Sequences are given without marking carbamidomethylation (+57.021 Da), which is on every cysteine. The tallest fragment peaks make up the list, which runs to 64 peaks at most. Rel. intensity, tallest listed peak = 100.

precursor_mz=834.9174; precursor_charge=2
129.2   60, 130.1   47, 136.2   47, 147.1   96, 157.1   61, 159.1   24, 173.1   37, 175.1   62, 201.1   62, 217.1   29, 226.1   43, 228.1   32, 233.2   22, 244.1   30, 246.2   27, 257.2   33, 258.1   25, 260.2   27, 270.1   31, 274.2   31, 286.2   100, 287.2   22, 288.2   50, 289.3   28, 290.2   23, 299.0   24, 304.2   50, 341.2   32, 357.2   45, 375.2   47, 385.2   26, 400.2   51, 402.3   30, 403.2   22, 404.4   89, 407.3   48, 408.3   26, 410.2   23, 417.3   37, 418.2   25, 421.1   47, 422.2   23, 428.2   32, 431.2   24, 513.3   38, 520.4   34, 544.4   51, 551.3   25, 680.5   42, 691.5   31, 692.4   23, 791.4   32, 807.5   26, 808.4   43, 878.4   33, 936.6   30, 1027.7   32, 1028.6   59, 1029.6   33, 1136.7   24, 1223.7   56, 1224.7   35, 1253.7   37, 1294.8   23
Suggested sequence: SSEAASSIQQCLFLK
Chance of being right: 0.99
Modified residues: only the fixed ones
Elemental formula: C71H117N19O25S
Calculated mass: 1667.8189 Da
Error: +0.8 ppm
Share of listed intensity explained: 37%
Bond coverage: 11 of 14
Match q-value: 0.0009
Organism: Rattus norvegicus
Neutral mass: 1667.820 Da
Residues the ladder does not order: S7-I8, L14-K15
Fragment matches:
y2 260.2
y3 407.3
y4 520.4
y5 680.5
y6 808.4
y7 936.6
y9 1136.7
y10 1223.7
y11 1294.8
b2 175.1
b3 304.2
b4 375.2
y1-H2O 129.2
b2-H2O 157.1
b3-H2O 286.2
b4-H2O 357.2
b5-H2O 428.2
y1 or a2 147.1
y10 13C 1224.7

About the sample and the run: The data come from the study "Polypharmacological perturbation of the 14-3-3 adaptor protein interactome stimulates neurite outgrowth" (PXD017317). Sample species: Rattus norvegicus. Recorded for this sample: material: cortical neuron lysate; time: 7 days in vitro; extract: GST-14-3-3 epsilon pull-down. Enzymatic digestion was performed using trypsin. MS used: Orbitrap Fusion. Fragment tolerance: 0.5 m/z.